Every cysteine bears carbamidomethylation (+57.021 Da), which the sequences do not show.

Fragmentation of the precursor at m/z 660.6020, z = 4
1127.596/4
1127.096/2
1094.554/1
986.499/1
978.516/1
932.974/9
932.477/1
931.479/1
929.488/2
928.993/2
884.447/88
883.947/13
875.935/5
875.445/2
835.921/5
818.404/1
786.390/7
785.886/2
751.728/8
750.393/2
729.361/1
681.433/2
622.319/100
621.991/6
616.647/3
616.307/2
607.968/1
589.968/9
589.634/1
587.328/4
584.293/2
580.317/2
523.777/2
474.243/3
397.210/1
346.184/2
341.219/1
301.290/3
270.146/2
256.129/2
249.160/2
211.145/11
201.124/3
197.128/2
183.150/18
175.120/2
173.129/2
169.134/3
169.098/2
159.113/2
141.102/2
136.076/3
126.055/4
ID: ISSVPAIN[+0.9840]NRLEHLYLNNNSIEK (about even, 55%) or ISSVPAINN[+0.9840]RLEHLYLNNNSIEK (less likely, 30%)
Protein match: Prolargin (PRELP, P51888) | Location: 303-325 | Protein's organism: Homo sapiens | Observed mass: 2638.379 Da
Fragment annotation for the leading candidate: imm Y = 136.076, a2 = 173.129, b2 = 201.124, b3-18 = 270.146, y19(3+) = 751.728, y7 = 818.404, y15(2+) = 928.993, y15(2+) isotope = 929.488, y8 = 931.479, y8 isotope = 932.477, y16(2+) = 986.499, y9 = 1094.554, y19(2+) = 1127.096, y19(2+) isotope = 1127.596

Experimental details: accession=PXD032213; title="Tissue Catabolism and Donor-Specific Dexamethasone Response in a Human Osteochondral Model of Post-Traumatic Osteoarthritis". The sample material stems from Homo sapiens. Sample conditions: material: articular cartilage; clinical group: normal (Collins grade 0-1); treatment: no treatment; time: 21 days culture; medium: low-glucose phenol red-free DMEM. Digestion enzyme: trypsin. Mass spectrometer Q Exactive HF-X, fragmentation HCD.